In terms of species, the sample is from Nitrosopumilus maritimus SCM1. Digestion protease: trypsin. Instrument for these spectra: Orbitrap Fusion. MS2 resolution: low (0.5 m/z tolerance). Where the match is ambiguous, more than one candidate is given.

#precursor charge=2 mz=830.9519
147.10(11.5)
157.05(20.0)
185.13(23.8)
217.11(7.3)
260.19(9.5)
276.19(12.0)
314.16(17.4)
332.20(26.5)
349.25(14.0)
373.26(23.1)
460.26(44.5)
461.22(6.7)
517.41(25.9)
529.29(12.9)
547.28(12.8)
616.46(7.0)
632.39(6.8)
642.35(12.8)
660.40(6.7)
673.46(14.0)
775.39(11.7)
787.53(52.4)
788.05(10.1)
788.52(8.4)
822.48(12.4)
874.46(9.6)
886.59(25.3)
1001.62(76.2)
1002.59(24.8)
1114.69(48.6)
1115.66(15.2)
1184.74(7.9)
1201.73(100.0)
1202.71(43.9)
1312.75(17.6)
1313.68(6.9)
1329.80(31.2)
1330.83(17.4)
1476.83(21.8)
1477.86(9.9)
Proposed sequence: SPFQSIDVNGVGSLIK
Reliability: confident, 99%
Other contenders: none found
Chemical formula: C74H121N19O24; Theoretical neutral mass: 1659.8832 Da; Cleavages seen: 13 of 15; From protein: pyruvate, phosphate dikinase (Nmar_0951, A9A2D6); Protein's organism: Nitrosopumilus maritimus; Precursor neutral mass: 1659.889 Da; Order not fixed by the main ion series: S1-P2, G12-S13
Peak labels:
* 147.10 = y1
* 157.05 = a2
* 185.13 = b2
* 260.19 = y2
* 314.16 = b3-18
* 332.20 = b3
* 373.26 = y3
* 460.26 = b4 or y4
* 517.41 = y5
* 529.29 = b5-18
* 547.28 = b5
* 616.46 = y6
* 632.39 = a6
* 642.35 = b6-18
* 660.40 = b6
* 673.46 = y7
* 775.39 = b7
* 787.53 = y8
* 874.46 = b8
* 886.59 = y9
* 1001.62 = y10
* 1002.59 = y10 M+1
* 1114.69 = y11
* 1115.66 = y11 M+1
* 1201.73 = y12
* 1202.71 = y12 M+1
* 1312.75 = y13-17
* 1313.68 = y13-17 M+1
* 1329.80 = y13
* 1330.83 = y13 M+1
* 1476.83 = y14
* 1477.86 = y14 M+1